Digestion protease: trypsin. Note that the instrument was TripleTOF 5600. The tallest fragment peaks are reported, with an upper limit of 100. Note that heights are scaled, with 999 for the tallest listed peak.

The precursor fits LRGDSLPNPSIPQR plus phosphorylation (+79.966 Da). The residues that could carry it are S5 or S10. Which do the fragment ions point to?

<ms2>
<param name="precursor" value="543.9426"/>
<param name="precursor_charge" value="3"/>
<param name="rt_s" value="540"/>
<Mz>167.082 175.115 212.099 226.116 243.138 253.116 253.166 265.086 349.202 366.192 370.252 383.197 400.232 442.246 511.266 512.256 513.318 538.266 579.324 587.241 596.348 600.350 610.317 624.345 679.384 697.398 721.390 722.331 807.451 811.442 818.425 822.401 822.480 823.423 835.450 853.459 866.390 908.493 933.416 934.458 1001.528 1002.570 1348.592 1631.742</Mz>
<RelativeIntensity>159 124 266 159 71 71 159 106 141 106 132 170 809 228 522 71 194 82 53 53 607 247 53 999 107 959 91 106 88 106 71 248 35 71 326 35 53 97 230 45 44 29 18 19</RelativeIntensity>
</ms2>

The modification lies on S5, hence LRGDS(+79.97)LPNPSIPQR. For y5 at 600.350, y6 at 697.398 and b8 at 933.416, S5 gives a match and placement on S10 gives none.

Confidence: very strong, 99%
Peak annotations: 253.17 is b2-NH3, 349.20 is y6++, 383.20 is y3-NH3, 400.23 is y3, 442.25 is b4, 511.27 is b5-H3PO4, 513.32 is y4, 538.27 is precursor-NH3+++, 600.35 is y5, 624.35 is b6-H3PO4, 679.38 is y6-H2O, 697.40 is y6, 721.39 is b7-H3PO4, 722.33 is b6, 811.44 is y7, 835.45 is b8-H3PO4, 908.49 is y8, 933.42 is b8